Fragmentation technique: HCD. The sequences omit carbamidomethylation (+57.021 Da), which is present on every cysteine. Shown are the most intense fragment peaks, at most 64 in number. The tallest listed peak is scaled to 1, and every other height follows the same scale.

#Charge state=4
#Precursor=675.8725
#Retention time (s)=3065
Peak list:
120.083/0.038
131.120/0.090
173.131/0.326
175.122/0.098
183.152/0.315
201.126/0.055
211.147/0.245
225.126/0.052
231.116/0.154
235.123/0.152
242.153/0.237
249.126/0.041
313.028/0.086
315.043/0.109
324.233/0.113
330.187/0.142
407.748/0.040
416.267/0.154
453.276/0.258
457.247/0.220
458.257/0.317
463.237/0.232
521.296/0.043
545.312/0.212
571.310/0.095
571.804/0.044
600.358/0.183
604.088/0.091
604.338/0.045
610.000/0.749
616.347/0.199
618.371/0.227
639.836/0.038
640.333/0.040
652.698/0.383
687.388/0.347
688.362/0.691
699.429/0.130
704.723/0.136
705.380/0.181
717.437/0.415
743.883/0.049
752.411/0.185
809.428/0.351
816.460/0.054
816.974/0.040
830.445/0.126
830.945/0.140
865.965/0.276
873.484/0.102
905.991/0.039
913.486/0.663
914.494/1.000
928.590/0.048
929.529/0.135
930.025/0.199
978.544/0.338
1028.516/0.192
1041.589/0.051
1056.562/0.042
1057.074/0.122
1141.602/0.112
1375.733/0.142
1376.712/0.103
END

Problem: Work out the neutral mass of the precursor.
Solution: Neutral mass = 4 × (m/z − 1.00728) = 2699.461 Da.

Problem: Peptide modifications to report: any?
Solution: Negative.

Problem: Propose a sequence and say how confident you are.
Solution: {"RKIQFTVPLLEPHLDPEAAEQIR": 0.90}

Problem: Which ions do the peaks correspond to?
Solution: 914.49: y16++ | 610.00: y16+++ | 688.36: y12++ | 913.49: y8 | 809.43: y14++ | 687.39: y6 | 173.13: internal TV-CO | 183.15: internal PL-CO | 865.97: y15++ | 453.28: internal PLLE | 211.15: internal PL | 242.15: internal IQ | 463.24: internal PHLD | 457.25: y8++ | 545.31: y4 | 616.35: y5 | 1028.52: y9 | 416.27: y3 | 231.12: internal FT-H2O | 235.12: internal PH | 324.23: internal PLL | 1141.60: y10 | 175.12: y1 | 201.13: internal TV | 743.88: y13-H2O++ | 249.13: internal FT | 640.33: y11++ isotope | 905.99: y16-NH3++ | 639.84: y11++ | 120.08: imm(F)